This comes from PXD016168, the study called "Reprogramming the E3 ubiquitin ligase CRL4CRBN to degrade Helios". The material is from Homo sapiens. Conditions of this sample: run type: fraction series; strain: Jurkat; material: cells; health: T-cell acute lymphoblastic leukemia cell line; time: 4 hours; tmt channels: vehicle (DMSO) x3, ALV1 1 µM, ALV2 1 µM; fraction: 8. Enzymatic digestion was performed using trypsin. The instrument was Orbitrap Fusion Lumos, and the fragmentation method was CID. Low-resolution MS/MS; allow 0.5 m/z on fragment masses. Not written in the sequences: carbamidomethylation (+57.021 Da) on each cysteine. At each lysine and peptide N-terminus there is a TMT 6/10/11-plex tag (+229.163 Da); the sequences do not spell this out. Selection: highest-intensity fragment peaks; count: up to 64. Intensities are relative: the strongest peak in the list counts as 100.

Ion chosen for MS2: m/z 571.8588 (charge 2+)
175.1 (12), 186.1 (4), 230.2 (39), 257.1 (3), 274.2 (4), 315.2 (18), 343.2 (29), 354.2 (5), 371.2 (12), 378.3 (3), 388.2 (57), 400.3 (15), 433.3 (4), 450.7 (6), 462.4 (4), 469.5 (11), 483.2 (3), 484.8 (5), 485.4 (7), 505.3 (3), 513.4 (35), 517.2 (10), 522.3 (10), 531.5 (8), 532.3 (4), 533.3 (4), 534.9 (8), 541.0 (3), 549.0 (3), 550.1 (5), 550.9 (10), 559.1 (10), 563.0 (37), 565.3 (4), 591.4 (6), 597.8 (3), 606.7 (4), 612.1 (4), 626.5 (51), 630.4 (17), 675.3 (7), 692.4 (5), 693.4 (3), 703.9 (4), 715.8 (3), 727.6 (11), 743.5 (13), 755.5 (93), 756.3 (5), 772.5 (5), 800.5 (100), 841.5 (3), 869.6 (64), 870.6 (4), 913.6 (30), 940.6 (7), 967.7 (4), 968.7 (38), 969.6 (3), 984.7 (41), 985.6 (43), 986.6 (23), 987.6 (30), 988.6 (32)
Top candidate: LGLLENVR
Reliability: 0.99
Modified residues: only the fixed ones
Molecular formula: C48[13C]4H92N13[15N]O14
Monoisotopic mass: 1141.7022 Da
Mass error: +0.7 ppm
Share of listed intensity explained: 61%
Observed mass: 1141.703 Da
Order not shown by the fragments: none
Peak labels:
175.1 12 y1
186.1 4 unknown
230.2 39 unknown
257.1 3 y2-NH3
274.2 4 y2
315.2 18 a1
343.2 29 b1
354.2 5 unknown
371.2 12 y3-NH3
378.3 3 unknown
388.2 57 y3
400.3 15 b2
433.3 4 unknown
450.7 6 unknown
462.4 4 unknown
469.5 11 unknown
483.2 3 unknown
484.8 5 unknown
485.4 7 a3
505.3 3 unknown
513.4 35 b3
517.2 10 y4
522.3 10 unknown
531.5 8 unknown
532.3 4 unknown
533.3 4 unknown
534.9 8 unknown
541.0 3 unknown
549.0 3 unknown
550.1 5 unknown
550.9 10 unknown
559.1 10 unknown
563.0 37 p-H2O²⁺
565.3 4 unknown
591.4 6 unknown
597.8 3 unknown
606.7 4 unknown
612.1 4 unknown
626.5 51 b4
630.4 17 y5
675.3 7 unknown
692.4 5 unknown
693.4 3 unknown
703.9 4 unknown
715.8 3 unknown
727.6 11 a5
743.5 13 y6
755.5 93 b5
756.3 5 unknown
772.5 5 unknown
800.5 100 y7
841.5 3 a6
869.6 64 b6
870.6 4 b6 isotope
913.6 30 unknown
940.6 7 a7
967.7 4 unknown
968.7 38 b7
969.6 3 b7 isotope
984.7 41 unknown
985.6 43 unknown
986.6 23 unknown
987.6 30 unknown
988.6 32 unknown